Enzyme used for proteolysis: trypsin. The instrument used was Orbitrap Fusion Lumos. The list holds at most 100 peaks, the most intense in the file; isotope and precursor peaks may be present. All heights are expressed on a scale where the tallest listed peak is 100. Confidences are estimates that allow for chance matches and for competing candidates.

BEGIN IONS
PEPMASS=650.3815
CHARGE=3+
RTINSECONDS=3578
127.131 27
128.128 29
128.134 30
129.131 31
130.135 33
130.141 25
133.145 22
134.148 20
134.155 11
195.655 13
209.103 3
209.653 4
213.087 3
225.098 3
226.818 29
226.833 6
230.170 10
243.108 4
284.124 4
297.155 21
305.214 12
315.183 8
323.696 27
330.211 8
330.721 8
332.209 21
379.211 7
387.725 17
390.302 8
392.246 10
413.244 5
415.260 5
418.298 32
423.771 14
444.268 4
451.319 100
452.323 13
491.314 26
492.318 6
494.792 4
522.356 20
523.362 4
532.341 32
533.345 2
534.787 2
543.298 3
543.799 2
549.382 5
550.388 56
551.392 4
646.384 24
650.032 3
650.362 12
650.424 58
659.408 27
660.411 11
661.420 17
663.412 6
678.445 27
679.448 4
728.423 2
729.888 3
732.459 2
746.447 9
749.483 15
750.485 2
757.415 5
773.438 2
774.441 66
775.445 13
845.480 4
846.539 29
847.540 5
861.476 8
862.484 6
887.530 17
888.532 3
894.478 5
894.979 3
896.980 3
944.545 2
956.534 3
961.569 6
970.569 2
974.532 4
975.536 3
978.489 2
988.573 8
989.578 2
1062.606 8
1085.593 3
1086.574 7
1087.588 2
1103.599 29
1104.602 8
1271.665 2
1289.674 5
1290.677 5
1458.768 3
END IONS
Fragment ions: y1 +K(+304.21) (451.32) | y2 +V (550.39) | y3 +Q (678.45) | y4 +A (749.48) | y5 +P (846.54) | y5(2+) (423.77) | y6 +D (961.57) | y7 +T (1062.61) | b1 +(+304.21)-I (418.30) | b2 +N (532.34) | b3 +N (646.38) | b4 +Q (774.44) | b5 +I (887.53) | b6 +T (988.57) | b7 +D (1103.60) | y3-17 (661.42) | y4-17 (732.46) | y5-17(2+) (415.26) | b4-17 (757.42) | b6-18 (970.57) | b7-18 (1085.59) | b7-17 (1086.57) | a1 (390.30) | a4 (746.45) | internal DP (213.09) | internal NQ (243.11) | internal DPA (284.12) | internal PAQ (297.16) | tag ion (305.21) | tag reporter (127.13) | tag reporter (128.13) | tag reporter (128.13) | tag reporter (129.13) | tag reporter (130.14) | tag reporter (130.14) | tag reporter (133.15) | tag reporter (134.15) | tag reporter (134.16) | y1+i (452.32) | b2+i (533.35) | y2+i (551.39) | y3+i (679.45) | y4+i (750.49) | b4+i (775.45) | y5+i (847.54) | b5+i (888.53) | b6+i (989.58) | b7+i (1104.60)
Peptide: (+304.21)-INNQITDPAQVK(+304.21) 99%
Modifications: a TMTpro tag on the N-terminus and a TMTpro tag on K12 | Mass error: -0.6 ppm | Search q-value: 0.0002 | Neutral mass: 1948.123 Da